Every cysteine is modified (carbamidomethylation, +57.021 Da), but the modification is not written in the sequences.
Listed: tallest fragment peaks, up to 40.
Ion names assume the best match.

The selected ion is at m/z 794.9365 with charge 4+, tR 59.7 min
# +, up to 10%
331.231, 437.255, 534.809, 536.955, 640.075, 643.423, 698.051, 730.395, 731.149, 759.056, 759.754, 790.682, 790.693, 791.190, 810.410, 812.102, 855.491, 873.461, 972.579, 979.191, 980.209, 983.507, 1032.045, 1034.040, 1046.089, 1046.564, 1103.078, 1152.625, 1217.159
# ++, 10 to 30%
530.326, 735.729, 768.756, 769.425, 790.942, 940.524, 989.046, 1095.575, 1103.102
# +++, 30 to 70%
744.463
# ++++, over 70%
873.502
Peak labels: 331.23 y3, 530.33 y5, 643.42 y6, 744.46 y7, 873.50 y8, 437.26 y8^2, 972.58 y9, 979.19 y27^3, 790.94 b14^2, 989.05 b18^2, 1046.09 b19^2, 1103.10 b20^2, 735.73 b20^3, 1152.63 b21^2, 768.76 b21^3, 1217.16 b22^2, 855.49 y8-H2O, 534.81 y10-H2O^2, 790.68 parent-NH3^4
Interpretation: IKPPYPAVSGLWDRPTVVNNVETIAQLAK (confidence 0.90)
Formula: C146H234N38O41
Calculated monoisotopic mass: 3175.7394 Da
Mass error: -7.1 ppm
Matched intensity: 64%
Taxon: Candidatus Lokiarchaeum
Measured neutral mass: 3175.717 Da

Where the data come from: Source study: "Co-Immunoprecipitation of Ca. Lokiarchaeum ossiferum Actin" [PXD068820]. Derived from Candidatus Lokiarchaeum ossiferum. Sample details: material: formaldehyde-crosslinked cell lysate; treatment: IgG beads (control); extract: immunoprecipitation, on-bead digest. Cleavage enzyme: trypsin. The data come from timsTOF HT.